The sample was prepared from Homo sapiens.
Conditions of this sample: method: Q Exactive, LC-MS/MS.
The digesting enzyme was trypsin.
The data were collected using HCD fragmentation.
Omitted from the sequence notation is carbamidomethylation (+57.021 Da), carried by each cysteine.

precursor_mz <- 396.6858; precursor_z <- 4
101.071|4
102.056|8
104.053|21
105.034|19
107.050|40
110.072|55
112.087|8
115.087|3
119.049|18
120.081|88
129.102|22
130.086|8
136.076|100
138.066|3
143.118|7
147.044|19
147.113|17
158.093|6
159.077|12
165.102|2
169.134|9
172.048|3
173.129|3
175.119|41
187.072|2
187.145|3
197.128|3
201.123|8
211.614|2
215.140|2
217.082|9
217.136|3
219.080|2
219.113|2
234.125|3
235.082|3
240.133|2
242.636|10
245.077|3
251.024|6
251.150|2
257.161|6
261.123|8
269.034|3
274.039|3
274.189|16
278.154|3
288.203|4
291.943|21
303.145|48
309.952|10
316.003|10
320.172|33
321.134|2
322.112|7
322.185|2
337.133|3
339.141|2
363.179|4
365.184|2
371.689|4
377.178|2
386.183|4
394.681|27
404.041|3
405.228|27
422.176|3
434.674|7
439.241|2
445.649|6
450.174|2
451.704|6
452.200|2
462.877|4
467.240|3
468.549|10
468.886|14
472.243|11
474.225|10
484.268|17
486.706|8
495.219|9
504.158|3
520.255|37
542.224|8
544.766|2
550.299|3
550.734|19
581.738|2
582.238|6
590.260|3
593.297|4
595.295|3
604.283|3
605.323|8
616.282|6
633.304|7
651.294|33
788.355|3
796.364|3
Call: YRFQSNHMDMVR
P(correct): 99%
PTMs: none; Chemical formula: C67H102N22O19S2; Precursor error: +0.5 ppm; Protein: 5-formyltetrahydrofolate cyclo-ligase (MTHFS, P49914); Location: 83-94; Measured neutral mass: 1582.714 Da
Matched peaks: {"y1": 175.119, "y2": 274.189, "y3": 405.228, "y4": 520.255, "y5": 651.294, "y6": 788.355, "y6(2+)": 394.681, "y7(2+)": 451.704, "y8(2+)": 495.219, "y11(3+)": 474.225, "b2": 320.172, "b3": 467.240, "b3(2+)": 234.125, "b4": 595.295, "b9(2+)": 590.260, "y1-NH3": 158.093, "y2-NH3": 257.161, "y8-NH3(2+)": 486.706, "y9-NH3(2+)": 550.734, "b2-NH3": 303.145, "b9-NH3(2+)": 581.738, "a3": 439.241, "internal SNH-H2O": 321.134, "internal SNH": 339.141, "imm Q": 101.071, "imm M": 104.053, "imm H": 110.072, "imm R-NH3": 112.087, "imm F": 120.081, "imm Y": 136.076}